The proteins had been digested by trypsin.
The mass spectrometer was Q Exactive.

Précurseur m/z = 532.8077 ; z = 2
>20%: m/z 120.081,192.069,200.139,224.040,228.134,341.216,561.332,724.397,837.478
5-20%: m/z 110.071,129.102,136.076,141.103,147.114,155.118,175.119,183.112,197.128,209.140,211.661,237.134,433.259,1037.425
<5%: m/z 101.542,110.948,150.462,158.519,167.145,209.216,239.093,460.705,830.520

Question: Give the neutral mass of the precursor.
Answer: Computed: 1063.601 Da. Method: (m/z − 1.00728) × 2.

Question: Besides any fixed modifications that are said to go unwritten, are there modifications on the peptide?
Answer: No, none.

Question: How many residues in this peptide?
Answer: Length: 9 residues.

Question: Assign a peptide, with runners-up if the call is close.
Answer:
  NLLYTAITR: confident

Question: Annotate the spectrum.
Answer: 136.08 -> imm(Y); 175.12 -> y1; 200.14 -> a2; 228.13 -> b2; 341.22 -> b3; 561.33 -> y5; 724.40 -> y6; 837.48 -> y7

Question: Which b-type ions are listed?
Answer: b2 and b3.